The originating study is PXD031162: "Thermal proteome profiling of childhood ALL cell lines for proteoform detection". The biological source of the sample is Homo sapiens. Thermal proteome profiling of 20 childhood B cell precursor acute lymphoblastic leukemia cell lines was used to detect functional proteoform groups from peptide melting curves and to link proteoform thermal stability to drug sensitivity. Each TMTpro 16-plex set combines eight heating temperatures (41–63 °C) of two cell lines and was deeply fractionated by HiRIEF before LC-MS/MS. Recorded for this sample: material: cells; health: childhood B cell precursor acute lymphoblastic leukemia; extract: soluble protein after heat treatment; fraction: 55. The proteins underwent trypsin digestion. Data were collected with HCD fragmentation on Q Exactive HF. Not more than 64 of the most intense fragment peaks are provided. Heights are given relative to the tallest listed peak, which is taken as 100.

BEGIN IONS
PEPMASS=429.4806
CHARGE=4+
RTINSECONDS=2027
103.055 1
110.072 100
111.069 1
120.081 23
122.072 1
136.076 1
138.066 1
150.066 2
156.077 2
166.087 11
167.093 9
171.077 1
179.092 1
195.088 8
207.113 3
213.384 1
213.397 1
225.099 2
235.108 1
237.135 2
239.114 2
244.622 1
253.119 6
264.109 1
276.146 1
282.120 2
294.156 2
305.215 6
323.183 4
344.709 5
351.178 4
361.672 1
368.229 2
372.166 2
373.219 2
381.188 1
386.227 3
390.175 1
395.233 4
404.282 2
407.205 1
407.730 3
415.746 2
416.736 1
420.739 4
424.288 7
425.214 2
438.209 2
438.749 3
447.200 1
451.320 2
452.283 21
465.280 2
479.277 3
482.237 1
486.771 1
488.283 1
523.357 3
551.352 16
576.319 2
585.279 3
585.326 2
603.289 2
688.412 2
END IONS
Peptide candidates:
1) [TMTpro]-FVHTSVHGVGHSF - very high
Mods: a TMTpro tag on the N-terminus
Molecular formula: C73[13C]7H116N20[15N]2O20
Calculated monoisotopic mass: 1713.8912 Da
Precursor error: +1.2 ppm
Share of listed intensity explained: 84%
Cleavages seen: 12 of 12
Taxon: Homo sapiens
Observed mass: 1713.893 Da
Peptide ends: one end was not made by the enzyme
Order not shown by the fragments: none
Ion assignments: 110.072 is H immonium; 120.081 is F immonium; 166.087 is y1; 167.093 is HG-CO internal; 195.088 is HG internal; 225.099 is HS internal; 235.108 is y2-H2O; 237.135 is VH internal; 239.114 is HT internal; 253.119 is y2; 264.109 is GHS-H2O internal; 282.120 is GHS internal; 294.156 is VHG internal; 305.215 is whole tag; 344.709 is b3++; 351.178 is HGVG internal; 361.672 is y7-H2O++; 372.166 is y3-H2O; 381.188 is SVHG internal; 386.227 is b4-H2O++; 390.175 is y3; 395.233 is b4++; 424.288 is a1; 425.214 is VHTS internal; 438.749 is b5++; 447.200 is y4; 452.283 is b1; 479.277 is b6-H2O++; 488.283 is b6++; 523.357 is a2; 551.352 is b2; 576.319 is b8-H2O++; 585.279 is y6-H2O; 585.326 is b8++; 603.289 is y6; 688.412 is b3